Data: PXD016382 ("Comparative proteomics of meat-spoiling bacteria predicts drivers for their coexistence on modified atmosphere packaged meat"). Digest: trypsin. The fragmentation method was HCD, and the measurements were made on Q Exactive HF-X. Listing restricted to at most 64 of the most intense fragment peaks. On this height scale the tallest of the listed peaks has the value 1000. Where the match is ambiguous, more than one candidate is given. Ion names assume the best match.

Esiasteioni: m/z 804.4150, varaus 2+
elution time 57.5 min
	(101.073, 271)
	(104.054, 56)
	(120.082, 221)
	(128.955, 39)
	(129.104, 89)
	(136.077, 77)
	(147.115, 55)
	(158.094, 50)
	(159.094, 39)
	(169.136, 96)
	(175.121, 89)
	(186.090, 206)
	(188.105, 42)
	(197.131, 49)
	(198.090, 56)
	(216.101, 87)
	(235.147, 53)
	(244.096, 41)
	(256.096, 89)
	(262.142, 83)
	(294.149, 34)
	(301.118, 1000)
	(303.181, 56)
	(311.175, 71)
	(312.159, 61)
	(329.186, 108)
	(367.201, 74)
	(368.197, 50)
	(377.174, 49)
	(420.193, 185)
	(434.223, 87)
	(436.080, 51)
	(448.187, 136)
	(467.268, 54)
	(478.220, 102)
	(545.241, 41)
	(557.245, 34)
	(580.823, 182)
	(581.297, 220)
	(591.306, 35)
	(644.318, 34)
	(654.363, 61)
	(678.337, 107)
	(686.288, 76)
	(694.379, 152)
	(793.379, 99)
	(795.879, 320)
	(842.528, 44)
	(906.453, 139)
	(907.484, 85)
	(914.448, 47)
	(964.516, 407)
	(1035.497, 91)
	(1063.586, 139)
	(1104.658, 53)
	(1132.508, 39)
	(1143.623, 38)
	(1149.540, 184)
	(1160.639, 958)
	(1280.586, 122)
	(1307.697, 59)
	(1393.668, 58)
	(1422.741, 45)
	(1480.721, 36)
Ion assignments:
101.073: a1
104.054: immonium M
120.082: immonium F
158.094: a2
169.136: internal PV-CO
175.121: y1
186.090: b2
197.131: internal PV
301.118: b3
303.181: y2
368.197: internal PVGN
420.193: a4
434.223: y3
448.187: b4
467.268: internal PVGNV
545.241: b5
580.823: y10++
581.297: y4
644.318: b6
654.363: y11++
694.379: y5
914.448: b9
964.516: y8
1063.586: y9
1160.639: y10
1422.741: y12
Peptide call: (+57.02)-AGDFPVGNVIFMQR
Match confidence: 70%
Measured neutral mass: 1606.815 Da